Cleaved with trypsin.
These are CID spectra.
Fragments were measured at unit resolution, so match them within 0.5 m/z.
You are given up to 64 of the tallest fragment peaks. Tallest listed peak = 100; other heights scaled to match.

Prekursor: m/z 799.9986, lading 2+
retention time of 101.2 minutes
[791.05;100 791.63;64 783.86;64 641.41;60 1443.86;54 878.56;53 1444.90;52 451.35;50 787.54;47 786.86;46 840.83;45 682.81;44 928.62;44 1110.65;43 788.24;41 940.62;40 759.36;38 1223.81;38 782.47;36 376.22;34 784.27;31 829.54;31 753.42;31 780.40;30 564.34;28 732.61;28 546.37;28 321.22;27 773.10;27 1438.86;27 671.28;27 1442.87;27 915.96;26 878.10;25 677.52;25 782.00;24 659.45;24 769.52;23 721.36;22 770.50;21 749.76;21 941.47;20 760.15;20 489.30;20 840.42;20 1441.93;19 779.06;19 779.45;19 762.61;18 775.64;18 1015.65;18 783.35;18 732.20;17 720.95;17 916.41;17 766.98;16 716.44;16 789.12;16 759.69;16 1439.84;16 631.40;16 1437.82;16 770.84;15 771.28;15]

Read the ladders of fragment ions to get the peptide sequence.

The neutral mass calculated from the precursor m/z 799.9986 and charge 2+ is 1597.983 Da.

y ions: C-terminus first, starting mass water plus a proton (19.018):
y ion 671.28: +652.26 = a gap (residues unknown)
y ion 770.50: +99.22 = V
y ion 940.62: +170.12 = a gap (could be A + V, or G + L/I, in either order)
y ion 1110.65: +170.03 = a gap (could be A + V, or G + L/I, in either order)
y ion 1223.81: +113.16 = L/I
Remaining mass between the last y ion and MH+: 375.18 = A with the terminal +304.21

b-ion series, N-terminus onward, starting at 1.007 (a proton):
b1 376.22: +375.21 = A with the terminal +304.21
b2 489.30: +113.08 = L/I
b3 546.37: +57.07 = G
b4 659.45: +113.08 = L/I
b5 716.44: +56.99 = G
b6 829.54: +113.10 = L/I
b7 928.62: +99.08 = V
b8 1015.65: +87.03 = S
The whole peptide (MH+ - H2O) lies 565.33 above the last b ion, matching a gap (residues unknown)

Partial sequence: [TMTpro]-ALGLGLVS[565.33]. L stands for leucine or isoleucine, which have the same mass.

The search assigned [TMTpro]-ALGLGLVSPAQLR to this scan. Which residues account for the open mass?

- PAQLR: calculated 565.334, observed 565.33
The peptide's calculated mass is 1597.984 Da.

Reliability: near certain
Fragment assignments:
p-H2O²⁺	791.05
b(4)-H2O	641.41
b(7)	928.62
y(11)	1110.65
y(9)	940.62
y(12)	1223.81
b(1)	376.22
b(6)	829.54
b(3)	546.37
y(6)	671.28
b(4)	659.45
y(7)	770.50
y(9) isotope	941.47
b(2)	489.30
b(8)	1015.65
b(5)	716.44
a(4)	631.40